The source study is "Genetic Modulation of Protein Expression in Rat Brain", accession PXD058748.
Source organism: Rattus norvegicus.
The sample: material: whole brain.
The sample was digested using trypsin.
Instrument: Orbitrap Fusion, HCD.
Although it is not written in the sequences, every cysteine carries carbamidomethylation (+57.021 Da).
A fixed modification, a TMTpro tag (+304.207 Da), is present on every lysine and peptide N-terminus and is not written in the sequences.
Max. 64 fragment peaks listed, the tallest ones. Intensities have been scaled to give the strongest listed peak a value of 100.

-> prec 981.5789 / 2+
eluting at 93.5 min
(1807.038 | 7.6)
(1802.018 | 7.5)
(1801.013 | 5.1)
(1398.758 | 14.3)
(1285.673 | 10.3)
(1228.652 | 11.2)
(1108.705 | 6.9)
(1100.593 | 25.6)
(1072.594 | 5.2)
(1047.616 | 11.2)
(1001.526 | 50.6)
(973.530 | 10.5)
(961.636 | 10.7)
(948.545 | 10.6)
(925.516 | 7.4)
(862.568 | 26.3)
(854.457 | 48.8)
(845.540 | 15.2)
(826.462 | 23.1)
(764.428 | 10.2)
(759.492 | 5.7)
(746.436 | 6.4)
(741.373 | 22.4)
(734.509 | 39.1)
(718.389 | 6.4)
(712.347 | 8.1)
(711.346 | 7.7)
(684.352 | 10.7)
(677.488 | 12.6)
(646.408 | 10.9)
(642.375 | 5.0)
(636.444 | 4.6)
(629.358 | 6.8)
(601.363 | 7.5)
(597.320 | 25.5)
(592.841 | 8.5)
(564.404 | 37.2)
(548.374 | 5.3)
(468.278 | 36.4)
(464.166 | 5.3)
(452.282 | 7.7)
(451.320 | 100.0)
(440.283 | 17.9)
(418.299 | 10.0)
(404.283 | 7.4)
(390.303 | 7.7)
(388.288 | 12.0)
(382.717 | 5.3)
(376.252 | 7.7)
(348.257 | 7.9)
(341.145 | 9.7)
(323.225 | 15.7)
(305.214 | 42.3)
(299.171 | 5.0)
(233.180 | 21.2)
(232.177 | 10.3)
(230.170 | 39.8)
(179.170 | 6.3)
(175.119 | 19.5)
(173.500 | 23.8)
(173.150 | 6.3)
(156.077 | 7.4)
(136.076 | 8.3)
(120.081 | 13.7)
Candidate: YESGLFVQGLLK, 0.99
Formula: C80[13C]14H150N16[15N]4O24; Monoisotopic mass: 1961.1483 Da; Share of listed intensity explained: 63%; Neutral mass: 1961.143 Da; Order not shown by the fragments: none
Ions assigned:
(1807.038 | 7.6) = unassigned
(1802.018 | 7.5) = unassigned
(1801.013 | 5.1) = unassigned
(1398.758 | 14.3) = b10
(1285.673 | 10.3) = b9
(1228.652 | 11.2) = b8
(1108.705 | 6.9) = y7
(1100.593 | 25.6) = b7
(1072.594 | 5.2) = a7
(1047.616 | 11.2) = unassigned
(1001.526 | 50.6) = b6
(973.530 | 10.5) = a6
(961.636 | 10.7) = y6
(948.545 | 10.6) = unassigned
(925.516 | 7.4) = unassigned
(862.568 | 26.3) = y5
(854.457 | 48.8) = b5
(845.540 | 15.2) = y5-NH3
(826.462 | 23.1) = a5
(764.428 | 10.2) = unassigned
(759.492 | 5.7) = unassigned
(746.436 | 6.4) = unassigned
(741.373 | 22.4) = b4
(734.509 | 39.1) = y4
(718.389 | 6.4) = unassigned
(712.347 | 8.1) = unassigned
(711.346 | 7.7) = unassigned
(684.352 | 10.7) = b3
(677.488 | 12.6) = y3
(646.408 | 10.9) = unassigned
(642.375 | 5.0) = unassigned
(636.444 | 4.6) = unassigned
(629.358 | 6.8) = unassigned
(601.363 | 7.5) = unassigned
(597.320 | 25.5) = b2
(592.841 | 8.5) = unassigned
(564.404 | 37.2) = y2
(548.374 | 5.3) = unassigned
(468.278 | 36.4) = b1
(464.166 | 5.3) = unassigned
(452.282 | 7.7) = unassigned
(451.320 | 100.0) = y1
(440.283 | 17.9) = a1
(418.299 | 10.0) = unassigned
(404.283 | 7.4) = unassigned
(390.303 | 7.7) = unassigned
(388.288 | 12.0) = unassigned
(382.717 | 5.3) = unassigned
(376.252 | 7.7) = unassigned
(348.257 | 7.9) = unassigned
(341.145 | 9.7) = unassigned
(323.225 | 15.7) = unassigned
(305.214 | 42.3) = whole tag
(299.171 | 5.0) = int QGL
(233.180 | 21.2) = unassigned
(232.177 | 10.3) = unassigned
(230.170 | 39.8) = unassigned
(179.170 | 6.3) = unassigned
(175.119 | 19.5) = unassigned
(173.500 | 23.8) = unassigned
(173.150 | 6.3) = unassigned
(156.077 | 7.4) = unassigned
(136.076 | 8.3) = imm. Y
(120.081 | 13.7) = imm. F